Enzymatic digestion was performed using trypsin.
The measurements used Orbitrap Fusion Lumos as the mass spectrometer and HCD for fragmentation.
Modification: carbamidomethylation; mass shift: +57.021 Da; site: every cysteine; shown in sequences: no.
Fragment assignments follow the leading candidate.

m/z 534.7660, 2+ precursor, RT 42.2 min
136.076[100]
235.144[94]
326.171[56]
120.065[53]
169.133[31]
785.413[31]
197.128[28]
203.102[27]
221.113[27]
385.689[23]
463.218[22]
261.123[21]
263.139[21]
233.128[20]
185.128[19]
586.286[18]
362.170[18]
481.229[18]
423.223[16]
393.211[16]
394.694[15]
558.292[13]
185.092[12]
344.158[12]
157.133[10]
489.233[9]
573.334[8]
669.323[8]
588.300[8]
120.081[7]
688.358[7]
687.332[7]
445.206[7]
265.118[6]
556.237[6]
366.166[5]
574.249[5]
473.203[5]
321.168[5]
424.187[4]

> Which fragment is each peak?
120.065 y1, 221.113 y2, 481.229 y4, 263.139 b2, 588.300 b5, 203.102 y2-H2O, 366.166 y3-H2O, 463.218 y4-H2O, 235.144 a2, 169.133 internal VP-CO, 197.128 internal VP, 233.128 internal PY-CO, 261.123 internal PY, 265.118 internal YT, 326.171 internal PVE, 344.158 internal PYT-H2O, 362.170 internal PYT, 423.223 internal PVEP, 489.233 internal VEPY, 586.286 internal PVEPY, 687.332 internal PVEPYT, 136.076 immonium Y

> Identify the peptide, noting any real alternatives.
YVPVEPYTT (confident)

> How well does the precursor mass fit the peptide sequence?
Compared with the calculated m/z (534.7660), the error amounts to -0.1 ppm.

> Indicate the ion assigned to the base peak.
Peak at m/z 136.076, assigned immonium Y: the immonium ion of tyrosine.

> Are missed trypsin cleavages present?
No site was missed.

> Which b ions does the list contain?
b2 and b5.